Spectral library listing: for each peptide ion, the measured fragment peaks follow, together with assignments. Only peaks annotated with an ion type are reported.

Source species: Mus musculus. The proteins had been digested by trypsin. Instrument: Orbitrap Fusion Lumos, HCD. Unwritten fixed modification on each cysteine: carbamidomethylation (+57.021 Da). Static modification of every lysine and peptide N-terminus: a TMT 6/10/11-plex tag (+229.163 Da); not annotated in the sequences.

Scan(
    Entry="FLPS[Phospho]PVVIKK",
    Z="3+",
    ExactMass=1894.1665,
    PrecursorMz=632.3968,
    peaks=[(120.081, 16, "immonium F"), (230.170, 100, "whole tag"), (349.244, 16, "a1"), (376.276, 38, "y1"), (377.239, 46, "b1"), (423.812, 9, "y3²⁺"), (462.328, 14, "a2"), (473.347, 13, "y4²⁺"), (473.849, 14, "y4²⁺ M+1"), (490.323, 48, "b2"), (571.407, 31, "y6²⁺"), (571.909, 33, "y6²⁺ M+1"), (599.737, 28, "prec-H3PO4³⁺"), (605.918, 9, "y7-H3PO4²⁺"), (654.444, 15, "y8-H3PO4²⁺"), (654.946, 18, "y8-H3PO4²⁺ M+1"), (656.397, 24, "b4-H3PO4"), (733.534, 11, "y2"), (846.617, 11, "y3"), (945.686, 7, "y4")]
)
Certainty: 0.99

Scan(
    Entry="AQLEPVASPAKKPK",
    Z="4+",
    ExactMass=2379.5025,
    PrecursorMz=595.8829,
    peaks=[(169.133, 15, "internal PV-CO"), (197.128, 8, "internal PV"), (230.170, 42, "whole tag"), (301.207, 12, "b1"), (376.276, 8, "y1"), (429.266, 58, "b2"), (452.649, 15, "y6³⁺"), (473.328, 28, "y2"), (481.660, 10, "y7³⁺"), (505.339, 8, "y8³⁺"), (514.355, 9, "a3"), (542.350, 42, "b3"), (570.713, 23, "y10³⁺"), (591.630, 10, "prec-NH3⁴⁺"), (643.397, 12, "a4"), (671.393, 100, "b4"), (678.471, 53, "y6²⁺"), (721.987, 33, "y7²⁺"), (757.505, 40, "y8²⁺"), (807.039, 12, "y9²⁺"), (855.565, 36, "y10²⁺"), (867.513, 10, "b6"), (938.551, 6, "b7")]
)
Certainty: 0.99

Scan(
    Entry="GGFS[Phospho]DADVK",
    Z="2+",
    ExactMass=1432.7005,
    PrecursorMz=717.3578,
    peaks=[(230.170, 70, "whole tag"), (287.192, 6, "b1"), (344.214, 9, "b2"), (376.276, 30, "y1"), (463.287, 10, "a3"), (475.344, 37, "y2"), (491.281, 7, "b3"), (560.304, 7, "b4-H3PO4"), (590.372, 5, "y3"), (661.409, 15, "y4"), (668.369, 100, "prec-H3PO4²⁺"), (675.330, 24, "b5-H3PO4"), (845.456, 5, "y6-H3PO4"), (861.393, 31, "b7-H3PO4"), (960.461, 4, "b8-H3PO4")]
)
Certainty: 0.99